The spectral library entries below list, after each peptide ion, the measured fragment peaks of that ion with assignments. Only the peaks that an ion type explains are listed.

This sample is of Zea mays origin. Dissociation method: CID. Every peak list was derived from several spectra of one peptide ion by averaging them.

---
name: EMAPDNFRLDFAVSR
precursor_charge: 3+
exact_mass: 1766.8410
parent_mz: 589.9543
mz: [213.087,233.094,243.077,261.088,314.116,327.128,332.125,432.257,479.581,482.272,503.258,555.806,579.325,580.318,583.950,584.281,604.310,612.829,661.826,662.319,670.339,694.351,710.354,710.852,718.866,745.380,754.387,807.439,819.901]
intensity: [31,244,49,132,71,53,56,53,641,25,197,82,109,31,46,55,47,197,27,29,230,31,52,52,1000,25,456,39,68]
label: ["int(PD)","a2","b2-H2O","b2","b3-H2O","int(PDN)","b3","y4","y12^3","y8^2","y13^3","y9^2","y5","y5 M+1","p-H2O^3","p-NH3^3","y10-NH3^2","y10^2","y11-NH3^2","y11-NH3^2 M+1","y11^2","y6","y12-NH3^2","y12-NH3^2 M+1","y12^2","y13-H2O^2","y13^2","y7","y14^2"]
P(correct): 99%

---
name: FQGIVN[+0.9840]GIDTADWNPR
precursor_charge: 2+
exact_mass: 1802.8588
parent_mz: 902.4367
mz: [316.122,333.150,386.207,418.237,446.231,517.305,545.299,572.288,660.324,687.319,764.863,765.361,841.374,859.391,893.417,893.908,974.421,1087.506,1214.579,1259.556,1340.608,1341.597,1358.624,1528.721]
intensity: [388,561,264,544,1000,427,592,253,453,364,318,432,208,450,608,595,820,264,263,918,198,275,813,230]
label: ["b3-NH3","b3","y3","a4","b4","a5","b5","y4","b6","y5","y14^2","y14^2 M+1","y7-H2O","y7","p-H2O^2","p-NH3^2","y8","y9","b12-H2O","y11","y12-H2O","y12-NH3","y12","y14"]
P(correct): 99%

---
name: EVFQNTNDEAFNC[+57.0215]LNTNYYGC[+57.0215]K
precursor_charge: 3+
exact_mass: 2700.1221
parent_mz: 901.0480
mz: [364.157,527.218,690.282,703.779,719.317,804.317,895.034,905.370,906.365,1019.409,1132.498,1292.519,1295.547]
intensity: [556,729,432,571,430,436,445,671,674,1000,484,208,190]
label: ["y3","y4","y5","y11^2","b6","y6","p-H2O^3","y7","y7 M+1","y8","y9","y10","b11"]
P(correct): 99%

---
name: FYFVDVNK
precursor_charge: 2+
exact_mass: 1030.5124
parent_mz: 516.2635
mz: [261.153,283.138,311.132,329.140,360.223,362.164,363.173,458.207,461.233,475.243,557.278,574.309,703.364,704.350,721.375,884.442]
intensity: [89,362,106,67,120,245,56,49,104,285,40,326,19,52,1000,271]
label: ["y2","a2","b2","int(DVN)","y3","int(FVD)","int(FVD) M+1","b3","int(FVDV)","y4","b4","y5","y6-H2O","y6-NH3","y6","y7"]
P(correct): 99%

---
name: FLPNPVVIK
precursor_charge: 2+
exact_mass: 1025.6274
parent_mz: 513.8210
mz: [261.154,383.733,408.219,410.229,458.320,507.287,508.299,555.376,669.419,766.467]
intensity: [39,195,55,35,34,190,66,330,84,1000]
label: ["b2","y7^2","int(PNPV)","int(NPVV)","y4","int(PNPVV)","int(PNPVV) M+1","y5","y6","y7"]
P(correct): 99%